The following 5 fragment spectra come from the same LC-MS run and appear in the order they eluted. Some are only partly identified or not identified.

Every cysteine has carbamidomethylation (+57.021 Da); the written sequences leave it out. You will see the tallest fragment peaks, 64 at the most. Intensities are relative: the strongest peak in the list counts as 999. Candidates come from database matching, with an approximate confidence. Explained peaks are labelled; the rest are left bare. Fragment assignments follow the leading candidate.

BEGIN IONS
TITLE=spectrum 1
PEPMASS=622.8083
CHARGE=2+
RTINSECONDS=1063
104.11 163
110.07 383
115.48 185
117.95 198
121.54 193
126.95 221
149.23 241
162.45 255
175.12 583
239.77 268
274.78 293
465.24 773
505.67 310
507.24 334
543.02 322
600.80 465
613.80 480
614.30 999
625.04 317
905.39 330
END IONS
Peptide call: none found
Precursor neutral mass: 1243.602 Da

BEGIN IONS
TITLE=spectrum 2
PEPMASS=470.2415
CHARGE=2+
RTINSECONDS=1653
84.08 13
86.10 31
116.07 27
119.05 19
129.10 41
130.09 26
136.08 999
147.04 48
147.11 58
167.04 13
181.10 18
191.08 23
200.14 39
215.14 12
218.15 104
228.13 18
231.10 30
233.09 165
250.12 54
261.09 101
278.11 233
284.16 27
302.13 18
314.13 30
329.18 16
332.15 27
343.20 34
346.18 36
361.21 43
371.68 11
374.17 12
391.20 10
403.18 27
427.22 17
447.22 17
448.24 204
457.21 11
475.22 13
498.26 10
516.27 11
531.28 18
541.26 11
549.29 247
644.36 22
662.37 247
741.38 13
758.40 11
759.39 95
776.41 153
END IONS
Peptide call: unidentified
Precursor neutral mass: 938.468 Da

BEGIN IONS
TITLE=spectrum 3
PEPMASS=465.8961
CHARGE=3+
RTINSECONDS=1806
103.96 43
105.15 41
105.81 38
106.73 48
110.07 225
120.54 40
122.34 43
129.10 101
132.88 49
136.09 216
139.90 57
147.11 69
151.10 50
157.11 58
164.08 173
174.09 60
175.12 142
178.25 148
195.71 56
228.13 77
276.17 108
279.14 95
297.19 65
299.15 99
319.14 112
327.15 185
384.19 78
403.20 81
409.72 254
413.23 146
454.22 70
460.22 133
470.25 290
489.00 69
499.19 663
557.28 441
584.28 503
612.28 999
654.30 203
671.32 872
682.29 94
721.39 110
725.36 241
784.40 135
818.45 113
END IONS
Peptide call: no reliable match
Precursor neutral mass: 1394.666 Da

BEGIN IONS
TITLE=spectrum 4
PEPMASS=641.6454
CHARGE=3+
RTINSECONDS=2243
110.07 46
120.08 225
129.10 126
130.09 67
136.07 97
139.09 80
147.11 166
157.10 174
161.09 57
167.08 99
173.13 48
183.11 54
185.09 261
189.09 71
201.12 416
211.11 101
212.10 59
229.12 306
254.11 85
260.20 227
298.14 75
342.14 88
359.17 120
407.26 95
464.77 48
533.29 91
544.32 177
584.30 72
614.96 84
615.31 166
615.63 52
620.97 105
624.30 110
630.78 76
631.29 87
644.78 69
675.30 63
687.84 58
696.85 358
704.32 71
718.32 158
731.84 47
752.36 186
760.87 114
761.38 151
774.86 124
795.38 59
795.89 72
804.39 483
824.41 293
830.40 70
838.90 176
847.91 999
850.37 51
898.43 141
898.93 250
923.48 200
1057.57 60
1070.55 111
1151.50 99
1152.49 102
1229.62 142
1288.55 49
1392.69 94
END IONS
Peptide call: unidentified
Precursor neutral mass: 1921.914 Da
A peptide near this m/z would explain some peaks: NPFVYQGTDLK (2+), giving y_1 147.11, b_2 212.10, y_2 260.20, b_3 359.17, y_5 533.29, y_7 824.41, y_8 923.48, y_9 1070.55

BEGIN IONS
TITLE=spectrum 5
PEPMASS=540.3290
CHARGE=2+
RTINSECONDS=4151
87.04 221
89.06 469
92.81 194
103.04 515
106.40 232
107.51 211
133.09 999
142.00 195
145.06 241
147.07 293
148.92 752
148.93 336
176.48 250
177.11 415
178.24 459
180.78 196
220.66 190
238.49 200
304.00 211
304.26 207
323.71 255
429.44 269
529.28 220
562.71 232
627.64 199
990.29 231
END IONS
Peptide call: unknown
Precursor neutral mass: 1078.643 Da

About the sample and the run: Organism of origin: Prevotella intermedia ATCC 25611 = DSM 20706. Conditions of this sample: strain: ATCC 25611. Cleavage enzyme: trypsin. Data acquired on Orbitrap Fusion Lumos.